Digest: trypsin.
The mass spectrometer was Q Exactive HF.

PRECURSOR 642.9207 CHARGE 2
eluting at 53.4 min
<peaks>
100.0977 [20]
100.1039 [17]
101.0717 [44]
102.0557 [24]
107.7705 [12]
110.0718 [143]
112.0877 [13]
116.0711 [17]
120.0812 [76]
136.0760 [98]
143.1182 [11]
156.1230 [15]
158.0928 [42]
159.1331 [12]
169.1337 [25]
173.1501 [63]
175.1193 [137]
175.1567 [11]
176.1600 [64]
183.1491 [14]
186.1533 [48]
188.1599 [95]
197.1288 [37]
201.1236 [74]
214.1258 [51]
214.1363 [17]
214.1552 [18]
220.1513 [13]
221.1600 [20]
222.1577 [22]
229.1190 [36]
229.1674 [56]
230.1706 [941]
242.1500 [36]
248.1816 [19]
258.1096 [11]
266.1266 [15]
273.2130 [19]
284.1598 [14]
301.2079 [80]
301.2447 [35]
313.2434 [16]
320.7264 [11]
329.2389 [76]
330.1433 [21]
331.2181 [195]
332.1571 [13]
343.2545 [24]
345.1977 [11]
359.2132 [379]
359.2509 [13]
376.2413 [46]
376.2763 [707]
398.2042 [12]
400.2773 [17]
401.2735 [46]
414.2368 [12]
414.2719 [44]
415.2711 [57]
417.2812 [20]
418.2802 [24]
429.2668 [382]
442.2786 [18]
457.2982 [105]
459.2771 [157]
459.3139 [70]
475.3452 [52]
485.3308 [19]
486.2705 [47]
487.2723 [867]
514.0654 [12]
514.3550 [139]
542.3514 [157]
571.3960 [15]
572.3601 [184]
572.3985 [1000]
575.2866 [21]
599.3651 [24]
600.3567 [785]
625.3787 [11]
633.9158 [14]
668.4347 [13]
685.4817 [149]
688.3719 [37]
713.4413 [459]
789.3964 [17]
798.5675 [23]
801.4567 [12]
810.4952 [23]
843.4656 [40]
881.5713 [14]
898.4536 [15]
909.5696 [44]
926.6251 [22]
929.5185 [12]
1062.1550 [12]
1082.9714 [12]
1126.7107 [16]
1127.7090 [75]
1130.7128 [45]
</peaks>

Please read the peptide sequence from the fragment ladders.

Neutral precursor mass: 1283.827 Da, from m/z 642.9207 at charge 2+.

The y-ion series, read from the C-terminus, with a start of 19.018 (water plus a proton):
y1 376.2763: +357.2585 = K(+229.16)
y2 475.3452: +99.0689 = V
y3 572.3985: +97.0533 = P
y4 685.4817: +113.0832 = L/I
y5 798.5675: +113.0858 = L/I
y6 926.6251: +128.0576 = Q
Taking the last y ion from MH+ leaves 358.21 = E with the terminal +229.16

With a proton (1.007) as the starting point, the b ladder from the N-terminus reads:
b1 359.2132: +358.2059 = E with the terminal +229.16
b2 487.2723: +128.0591 = Q
b3 600.3567: +113.0844 = L/I
b4 713.4413: +113.0846 = L/I
b5 810.4952: +97.0539 = P
b6 909.5696: +99.0744 = V
Between the last b ion and the whole peptide (MH+ - H2O): 357.25 = K(+229.16)

Record: peptide [TMT6plex]-EQLLPVK[TMT6plex], matched; mass 1283.822 Da, calculated. The masses do not tell L from I, so that choice is not read from the ladders.

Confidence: secure
Peak assignments: 101.0717 -> imm(Q); 102.0557 -> imm(E); 169.1337 -> int. PV-CO; 197.1288 -> int. PV; 214.1552 -> int. QL-CO; 230.1706 -> tag ion; 242.1500 -> int. QL; 331.2181 -> a1; 359.2132 -> b1; 359.2509 -> y1-NH3; 376.2763 -> y1; 459.2771 -> a2; 475.3452 -> y2; 487.2723 -> b2; 572.3601 -> a3; 572.3985 -> y3; 600.3567 -> b3; 633.9158 -> parent-H2O++; 685.4817 -> y4; 713.4413 -> b4; 798.5675 -> y5; 810.4952 -> b5; 881.5713 -> a6; 909.5696 -> b6; 926.6251 -> y6